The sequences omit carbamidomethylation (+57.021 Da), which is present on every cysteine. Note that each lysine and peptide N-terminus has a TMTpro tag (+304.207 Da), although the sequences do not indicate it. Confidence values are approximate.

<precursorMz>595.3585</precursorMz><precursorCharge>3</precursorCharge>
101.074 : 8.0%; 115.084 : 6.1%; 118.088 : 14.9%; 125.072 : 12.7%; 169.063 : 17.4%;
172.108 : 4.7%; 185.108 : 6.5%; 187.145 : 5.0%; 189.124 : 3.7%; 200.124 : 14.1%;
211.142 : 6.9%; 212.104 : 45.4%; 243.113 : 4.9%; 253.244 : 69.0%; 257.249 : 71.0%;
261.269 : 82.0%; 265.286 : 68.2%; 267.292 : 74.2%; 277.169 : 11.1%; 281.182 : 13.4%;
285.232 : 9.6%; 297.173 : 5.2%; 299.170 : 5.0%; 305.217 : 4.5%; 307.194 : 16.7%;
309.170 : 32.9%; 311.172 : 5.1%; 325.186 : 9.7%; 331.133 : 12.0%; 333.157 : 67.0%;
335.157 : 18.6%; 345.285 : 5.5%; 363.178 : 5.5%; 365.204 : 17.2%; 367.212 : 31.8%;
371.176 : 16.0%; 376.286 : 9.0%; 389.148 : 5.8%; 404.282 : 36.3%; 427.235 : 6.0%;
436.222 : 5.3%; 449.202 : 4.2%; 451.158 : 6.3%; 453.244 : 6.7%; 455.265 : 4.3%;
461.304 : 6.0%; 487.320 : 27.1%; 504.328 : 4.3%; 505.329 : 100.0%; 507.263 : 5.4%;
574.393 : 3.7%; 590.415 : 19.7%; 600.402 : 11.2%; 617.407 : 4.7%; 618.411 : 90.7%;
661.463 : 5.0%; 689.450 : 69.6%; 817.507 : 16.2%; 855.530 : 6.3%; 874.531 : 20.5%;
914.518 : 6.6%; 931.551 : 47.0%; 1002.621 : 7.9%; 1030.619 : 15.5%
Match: VTIAQGGVLPNIQAV, very strong, 99%
PTMs: only the fixed ones | Formula: C74[13C]7H139N19[15N]2O23 | Matched intensity: 38% | Bonds covered: 10 of 14 | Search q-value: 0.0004
Marked peaks: y1 = 118.088, y2 = 189.124, b1 = 404.282, b2 = 505.329, b3 = 618.411, b4 = 689.450, b5 = 817.507, b6 = 874.531, b7 = 931.551, b8 = 1030.619, y3-H2O = 299.170, b2-H2O = 487.320, b3-H2O = 600.402, b7-NH3 = 914.518, a1 = 376.286, a3 = 590.415, a8 = 1002.621, LPN internal = 325.186, PNIQ internal = 453.244

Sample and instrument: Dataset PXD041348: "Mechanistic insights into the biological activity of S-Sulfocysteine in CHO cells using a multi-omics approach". The origin of the sample is Cricetulus griseus. Sample details: run type: fraction series; strain: CHO-K1 GS; material: cells; extract: tryptic peptides, high pH reversed-phase fraction; fraction: fraction 3. The sample was digested using trypsin. The mass spectrometer was timsTOF Pro.